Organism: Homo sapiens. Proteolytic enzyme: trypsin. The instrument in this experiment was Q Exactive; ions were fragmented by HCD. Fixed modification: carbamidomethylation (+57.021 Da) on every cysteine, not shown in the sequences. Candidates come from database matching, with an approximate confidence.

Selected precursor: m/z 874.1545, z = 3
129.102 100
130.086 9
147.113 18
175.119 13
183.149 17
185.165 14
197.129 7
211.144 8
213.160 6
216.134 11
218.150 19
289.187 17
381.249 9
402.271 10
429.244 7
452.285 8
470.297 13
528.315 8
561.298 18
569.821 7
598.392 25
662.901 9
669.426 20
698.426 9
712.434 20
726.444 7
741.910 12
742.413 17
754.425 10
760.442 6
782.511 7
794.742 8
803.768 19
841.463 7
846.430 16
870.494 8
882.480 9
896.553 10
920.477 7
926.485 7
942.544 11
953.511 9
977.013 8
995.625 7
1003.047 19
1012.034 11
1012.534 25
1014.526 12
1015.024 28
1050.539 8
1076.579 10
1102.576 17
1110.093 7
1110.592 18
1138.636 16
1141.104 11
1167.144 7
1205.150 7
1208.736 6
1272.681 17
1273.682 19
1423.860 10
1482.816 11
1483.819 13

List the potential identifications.
VLKEFHQAGKPIGLCCIAPVLAAK, probability 99%

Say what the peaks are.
{"y1-H2O": 129.102, "y1-NH3": 130.086, "y1": 147.113, "a2": 185.165, "b2": 213.160, "y2": 218.150, "y3": 289.187, "internal PIGL": 381.249, "y4": 402.271, "b4-H2O": 452.285, "b4": 470.297, "b10(2+)": 569.821, "y6": 598.392, "y7": 669.426, "y14(2+)": 741.910, "y14(2+) 13C": 742.413, "b6": 754.425, "y8": 782.511, "b7": 882.480, "y9": 942.544, "b8": 953.511, "b18(2+)": 1012.034, "b18(2+) 13C": 1012.534, "y10": 1102.576, "b20(2+)": 1110.093, "b10": 1138.636, "y12": 1272.681, "y12 13C": 1273.682, "y14": 1482.816, "y14 13C": 1483.819}

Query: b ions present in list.
b2, b4, b6, b7, b8, b10, b18 and b20.

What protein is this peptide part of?
Glutamine amidotransferase-like class 1 domain-containing protein 3, mitochondrial (GATD3, P0DPI2), residues 162 to 185.